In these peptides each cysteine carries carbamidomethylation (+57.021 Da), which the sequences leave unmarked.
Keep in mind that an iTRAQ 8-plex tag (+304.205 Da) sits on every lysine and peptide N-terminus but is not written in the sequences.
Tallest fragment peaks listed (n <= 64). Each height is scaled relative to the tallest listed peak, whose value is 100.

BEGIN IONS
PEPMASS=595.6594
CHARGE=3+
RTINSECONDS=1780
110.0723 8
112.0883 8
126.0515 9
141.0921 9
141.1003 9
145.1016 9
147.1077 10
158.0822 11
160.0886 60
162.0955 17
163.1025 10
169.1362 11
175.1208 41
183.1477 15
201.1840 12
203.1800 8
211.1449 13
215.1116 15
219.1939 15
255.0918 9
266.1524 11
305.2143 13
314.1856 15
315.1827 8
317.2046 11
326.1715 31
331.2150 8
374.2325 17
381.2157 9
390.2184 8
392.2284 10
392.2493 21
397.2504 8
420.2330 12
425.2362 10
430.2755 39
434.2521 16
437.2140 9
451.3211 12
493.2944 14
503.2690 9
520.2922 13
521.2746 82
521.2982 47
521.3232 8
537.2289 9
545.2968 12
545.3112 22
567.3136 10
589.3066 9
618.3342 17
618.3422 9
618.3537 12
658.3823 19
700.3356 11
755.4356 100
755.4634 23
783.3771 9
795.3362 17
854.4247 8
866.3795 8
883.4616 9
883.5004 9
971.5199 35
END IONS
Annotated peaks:
112.0883  immonium R-NH3
175.1208  y(1)
215.1116  y(2)-NH3
305.2143  whole tag
314.1856  y(3)-NH3
326.1715  internal-PLD
331.2150  y(3)
381.2157  internal-PPVS
392.2493  b(1)
430.2755  y(4)
493.2944  a(2)
503.2690  b(2)-H2O
545.3112  y(5)
618.3422  b(3)
658.3823  y(6)
755.4356  y(7)
971.5199  y(9)
Sequence: SEPPVSEPLDVVGR - 99%
Modified residues: only the fixed ones | Formula: C71[13C]7H129N20[15N]O26 | Calculated monoisotopic mass: 1783.9623 Da | Matched intensity: 37% | Protein: Phosphofurin acidic cluster sorting protein 1 (Pacs1, Q8K212) | Stretches of unproven order: E2-P3, P4-V5, S6-E7, V12-G13

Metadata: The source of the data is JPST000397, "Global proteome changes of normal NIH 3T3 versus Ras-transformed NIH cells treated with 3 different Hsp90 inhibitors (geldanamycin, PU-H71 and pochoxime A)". The analysed material came from Mus musculus. Conditions of this sample: material: cultured fibroblast cells; time: 24 h treatment; medium: DMEM with 10% fetal bovine serum; mixed in run: normal NIH-3T3 and Ras-transformed NIH-3T3 cells treated with vehicle (DMSO), geldanamycin, PU-H71 or pochoxime A. The protease used was trypsin. Spectra were acquired on TripleTOF 5600.